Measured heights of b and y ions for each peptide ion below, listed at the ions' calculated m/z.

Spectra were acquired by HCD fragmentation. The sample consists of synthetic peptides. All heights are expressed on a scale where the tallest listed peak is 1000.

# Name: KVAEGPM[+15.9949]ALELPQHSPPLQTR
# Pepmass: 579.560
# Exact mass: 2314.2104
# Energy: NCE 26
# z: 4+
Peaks
Masse 175.119 Int. 20 <y1>
Masse 228.171 Int. 30 <b2>
Masse 276.167 Int. 10 <y2>
Masse 291.666 Int. 230 <b6^2>
Masse 299.208 Int. 40 <b3>
Masse 356.211 Int. 110 <y6^2>
Masse 365.184 Int. 390 <b7^2>
Masse 387.544 Int. 60 <y10^3>
Masse 399.727 Int. 10 <y7^2>
Masse 400.702 Int. 280 <b8^2>
Masse 404.225 Int. 40 <y3>
Masse 425.239 Int. 30 <y11^3>
Masse 428.250 Int. 100 <b4>
Masse 457.244 Int. 70 <b9^2>
Masse 468.257 Int. 120 <y8^2>
Masse 485.272 Int. 370 <b5>
Masse 505.947 Int. 40 <y13^3>
Masse 517.309 Int. 10 <y4>
Masse 521.766 Int. 60 <b10^2>
Masse 532.286 Int. 20 <y9^2>
Masse 578.308 Int. 30 <b11^2>
Masse 580.812 Int. 1000 <y10^2>
Masse 582.325 Int. 40 <b6>
Masse 610.989 Int. 100 <y16^3>
Masse 614.362 Int. 90 <y5>
Masse 629.996 Int. 70 <y17^3>
Masse 637.354 Int. 510 <y11^2>
Masse 696.690 Int. 20 <y19^3>
Masse 701.875 Int. 910 <y12^2>
Masse 711.415 Int. 380 <y6>
Masse 729.360 Int. 200 <b7>
Masse 758.418 Int. 440 <y13^2>
Masse 793.936 Int. 600 <y14^2>
Masse 798.447 Int. 180 <y7>
Masse 800.397 Int. 420 <b8>
Masse 802.909 Int. 20 <b15^2>
Masse 867.454 Int. 50 <y15^2>
Masse 913.481 Int. 50 <b9>
Masse 935.506 Int. 80 <y8>
Masse 1042.524 Int. 90 <b10>
Masse 1044.531 Int. 20 <y19^2>
Masse 1063.564 Int. 10 <y9>
Masse 1155.608 Int. 20 <b11>
Masse 1160.617 Int. 40 <y10>
END

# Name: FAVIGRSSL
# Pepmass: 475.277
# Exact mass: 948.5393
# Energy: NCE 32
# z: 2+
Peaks
Masse 132.102 Int. 20 <y1>
Masse 219.113 Int. 640 <b2>
Masse 306.166 Int. 10 <y3>
Masse 316.690 Int. 20 <y6^2>
Masse 318.181 Int. 130 <b3>
Masse 462.267 Int. 20 <y4>
Masse 519.289 Int. 760 <y5>
Masse 632.373 Int. 1000 <y6>
Masse 731.441 Int. 900 <y7>
Masse 802.478 Int. 320 <y8>
Masse 818.452 Int. 10 <b8>
END

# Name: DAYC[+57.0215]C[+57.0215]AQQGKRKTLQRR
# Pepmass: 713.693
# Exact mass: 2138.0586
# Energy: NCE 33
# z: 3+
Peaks
Masse 175.119 Int. 930 <y1>
Masse 187.071 Int. 160 <b2>
Masse 350.135 Int. 270 <b3>
Masse 571.865 Int. 200 <y9^2>
Masse 635.894 Int. 140 <y10^2>
Masse 699.924 Int. 250 <y11^2>
Masse 735.442 Int. 350 <y12^2>
Masse 815.458 Int. 870 <y13^2>
Masse 895.473 Int. 1000 <y14^2>
Masse 977.005 Int. 350 <y15^2>
Masse 982.981 Int. 320 <b16^2>
END

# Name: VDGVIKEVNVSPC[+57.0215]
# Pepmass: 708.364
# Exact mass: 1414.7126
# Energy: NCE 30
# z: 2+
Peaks
Masse 179.048 Int. 140 <y1>
Masse 215.103 Int. 10 <b2>
Masse 272.124 Int. 40 <b3>
Masse 276.101 Int. 1000 <y2>
Masse 363.133 Int. 150 <y3>
Masse 371.193 Int. 40 <b4>
Masse 484.277 Int. 20 <b5>
Masse 612.372 Int. 10 <b6>
Masse 741.414 Int. 30 <b7>
Masse 840.483 Int. 30 <b8>
Masse 932.451 Int. 10 <y8>
Masse 954.525 Int. 40 <b9>
Masse 1053.594 Int. 30 <b10>
Masse 1140.626 Int. 80 <b11>
END

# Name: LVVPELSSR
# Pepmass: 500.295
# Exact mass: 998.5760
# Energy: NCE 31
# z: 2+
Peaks
Masse 175.119 Int. 20 <y1>
Masse 213.160 Int. 590 <b2>
Masse 312.228 Int. 40 <b3>
Masse 344.685 Int. 490 <y6^2>
Masse 349.183 Int. 30 <y3>
Masse 394.219 Int. 70 <y7^2>
Masse 462.267 Int. 120 <y4>
Masse 591.310 Int. 90 <y5>
Masse 688.362 Int. 1000 <y6>
Masse 787.431 Int. 270 <y7>
Masse 886.499 Int. 20 <y8>
END

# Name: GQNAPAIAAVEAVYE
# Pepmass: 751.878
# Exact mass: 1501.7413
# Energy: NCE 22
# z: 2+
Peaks
Masse 148.060 Int. 110 <y1>
Masse 186.087 Int. 90 <b2>
Masse 311.124 Int. 1000 <y2>
Masse 371.167 Int. 250 <b4>
Masse 410.192 Int. 60 <y3>
Masse 468.220 Int. 10 <b5>
Masse 481.229 Int. 60 <y4>
Masse 539.257 Int. 40 <b6>
Masse 610.272 Int. 110 <y5>
Masse 652.341 Int. 300 <b7>
Masse 709.340 Int. 100 <y6>
Masse 723.378 Int. 200 <b8>
Masse 780.377 Int. 80 <y7>
Masse 794.416 Int. 110 <b9>
Masse 851.415 Int. 180 <y8>
Masse 893.484 Int. 140 <b10>
Masse 964.499 Int. 20 <y9>
Masse 1022.527 Int. 60 <b11>
Masse 1093.564 Int. 170 <b12>
Masse 1132.589 Int. 140 <y11>
Masse 1192.632 Int. 400 <b13>
Masse 1355.695 Int. 20 <b14>
END

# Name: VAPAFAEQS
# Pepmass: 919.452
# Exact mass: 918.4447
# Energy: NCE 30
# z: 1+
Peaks
Masse 171.113 Int. 60 <b2>
Masse 234.108 Int. 260 <y2>
Masse 268.166 Int. 200 <b3>
Masse 339.203 Int. 290 <b4>
Masse 363.151 Int. 90 <y3>
Masse 434.188 Int. 80 <y4>
Masse 486.271 Int. 430 <b5>
Masse 557.308 Int. 290 <b6>
Masse 581.257 Int. 160 <y5>
Masse 652.294 Int. 20 <y6>
Masse 686.351 Int. 190 <b7>
Masse 749.346 Int. 1000 <y7>
Masse 814.409 Int. 60 <b8>
Masse 820.384 Int. 50 <y8>
END

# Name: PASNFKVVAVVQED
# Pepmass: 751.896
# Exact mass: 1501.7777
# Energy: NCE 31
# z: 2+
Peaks
Masse 134.045 Int. 368 <y1>
Masse 169.097 Int. 218 <b2>
Masse 256.129 Int. 115 <b3>
Masse 263.087 Int. 161 <y2>
Masse 391.146 Int. 402 <y3>
Masse 457.758 Int. 218 <b9^2>
Masse 490.214 Int. 149 <y4>
Masse 507.293 Int. 609 <b10^2>
Masse 517.241 Int. 287 <b5>
Masse 556.827 Int. 149 <b11^2>
Masse 620.856 Int. 149 <b12^2>
Masse 645.336 Int. 276 <b6>
Masse 685.377 Int. 57 <b13^2>
Masse 744.404 Int. 471 <b7>
Masse 843.472 Int. 460 <b8>
Masse 914.509 Int. 540 <b9>
Masse 1013.578 Int. 1000 <b10>
Masse 1112.646 Int. 552 <b11>
Masse 1240.705 Int. 115 <b12>
END